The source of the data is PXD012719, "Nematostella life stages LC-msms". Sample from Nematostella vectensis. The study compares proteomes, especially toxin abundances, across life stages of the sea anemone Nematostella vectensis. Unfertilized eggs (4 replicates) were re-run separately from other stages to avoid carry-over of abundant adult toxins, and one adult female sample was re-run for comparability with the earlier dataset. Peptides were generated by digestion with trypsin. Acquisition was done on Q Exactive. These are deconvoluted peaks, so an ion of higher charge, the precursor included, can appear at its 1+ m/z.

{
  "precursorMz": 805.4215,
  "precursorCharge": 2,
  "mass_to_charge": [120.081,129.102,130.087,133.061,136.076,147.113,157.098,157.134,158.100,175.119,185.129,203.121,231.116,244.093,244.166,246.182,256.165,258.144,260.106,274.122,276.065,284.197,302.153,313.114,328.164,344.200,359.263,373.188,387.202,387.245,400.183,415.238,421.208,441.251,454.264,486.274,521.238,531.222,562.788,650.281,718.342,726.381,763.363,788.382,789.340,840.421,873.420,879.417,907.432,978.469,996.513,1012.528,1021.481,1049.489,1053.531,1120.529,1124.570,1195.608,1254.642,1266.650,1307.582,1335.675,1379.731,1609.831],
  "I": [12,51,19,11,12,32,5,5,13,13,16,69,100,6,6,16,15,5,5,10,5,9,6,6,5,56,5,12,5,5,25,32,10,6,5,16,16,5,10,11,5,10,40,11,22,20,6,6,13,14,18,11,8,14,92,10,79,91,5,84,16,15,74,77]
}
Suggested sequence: MVLAAAGGVNHDDLVK
Reliability: 99%
Other possibilities: none
Mods: none; Elemental formula: C69H116N20O22S; Monoisotopic mass: 1608.8294 Da; Precursor error: -0.6 ppm; Backbone bonds with an ion: 11 of 15; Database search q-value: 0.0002; Protein: Mitochondrial-processing peptidase subunit beta (NEMVEDRAFT_v1g168160, A7S9Y6); Protein's organism: Nematostella vectensis; Measured neutral mass: 1608.828 Da; Order not shown by the fragments: M1-V2, G8-V9, H11-D13
Peak labels:
y1-H2O 129.102
y1-NH3 130.087
y1 147.113
int(GV) 157.098
int(LA-CO) 157.134
int(LA) 185.129
a2 203.121
b2 231.116
y2 246.182
int(LAA) 256.165
int(VLA) 284.197
int(GGVN) 328.164
b3 344.200
y3 359.263
a4 387.245
b4 415.238
b5 486.274
y11++ 562.788
y6 726.381
y7 840.421
y9 996.513
y10 1053.531
y11 1124.570
y12 1195.608
y13 1266.650
y14 1379.731
parent 1609.831